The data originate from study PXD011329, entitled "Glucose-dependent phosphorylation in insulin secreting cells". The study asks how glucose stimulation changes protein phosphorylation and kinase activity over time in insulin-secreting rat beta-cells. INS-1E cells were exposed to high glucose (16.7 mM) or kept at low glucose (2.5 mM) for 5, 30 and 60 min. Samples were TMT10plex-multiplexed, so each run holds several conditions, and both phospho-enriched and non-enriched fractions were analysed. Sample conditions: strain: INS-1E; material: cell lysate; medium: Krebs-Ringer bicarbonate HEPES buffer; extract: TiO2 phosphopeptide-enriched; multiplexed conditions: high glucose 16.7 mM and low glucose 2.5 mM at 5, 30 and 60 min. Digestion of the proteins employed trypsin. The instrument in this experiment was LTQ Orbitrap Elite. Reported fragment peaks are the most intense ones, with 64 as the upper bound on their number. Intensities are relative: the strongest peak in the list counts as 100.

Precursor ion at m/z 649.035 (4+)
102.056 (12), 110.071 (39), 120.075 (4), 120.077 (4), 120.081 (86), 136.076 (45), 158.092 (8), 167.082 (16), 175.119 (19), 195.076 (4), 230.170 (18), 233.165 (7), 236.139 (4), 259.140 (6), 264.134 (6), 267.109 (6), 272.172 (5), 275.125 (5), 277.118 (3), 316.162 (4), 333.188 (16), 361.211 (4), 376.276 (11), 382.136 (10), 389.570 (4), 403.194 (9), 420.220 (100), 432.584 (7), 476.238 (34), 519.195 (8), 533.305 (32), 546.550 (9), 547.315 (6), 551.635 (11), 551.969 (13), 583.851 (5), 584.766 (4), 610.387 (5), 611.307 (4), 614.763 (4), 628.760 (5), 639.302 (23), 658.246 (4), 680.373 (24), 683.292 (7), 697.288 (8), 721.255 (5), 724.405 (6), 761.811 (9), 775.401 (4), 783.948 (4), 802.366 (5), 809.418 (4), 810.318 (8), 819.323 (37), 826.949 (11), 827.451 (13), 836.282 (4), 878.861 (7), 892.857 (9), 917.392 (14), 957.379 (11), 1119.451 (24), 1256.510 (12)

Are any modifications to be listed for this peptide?
Modified: yes (a TMT 6/10/11-plex tag on the N-terminus).

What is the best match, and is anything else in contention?
1. [TMT6plex]-MDYYDSDHHEDFEFISGTR 0.99

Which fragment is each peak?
{"175.119": "y1", "333.188": "y3", "420.220": "y4", "533.305": "y5", "680.373": "y6", "809.418": "y7", "361.211": "b1", "476.238": "b2", "639.302": "b3", "802.366": "b4", "917.392": "b5", "1119.451": "b7", "1256.510": "b8", "628.760": "b8^2+", "697.288": "b9^2+", "761.811": "b10^2+", "819.323": "b11^2+", "546.550": "b11^3+", "892.857": "b12^2+", "957.379": "b13^2+", "158.092": "y1-NH3", "259.140": "y2-NH3", "316.162": "y3-NH3", "403.194": "y4-NH3", "810.318": "b11-H2O^2+", "611.307": "a3", "267.109": "internal HE", "275.125": "internal HH", "277.118": "internal FE", "382.136": "internal HED", "519.195": "internal DHHE", "102.056": "imm E", "110.071": "imm H", "120.081": "imm F", "136.076": "imm Y", "230.170": "intact tag"}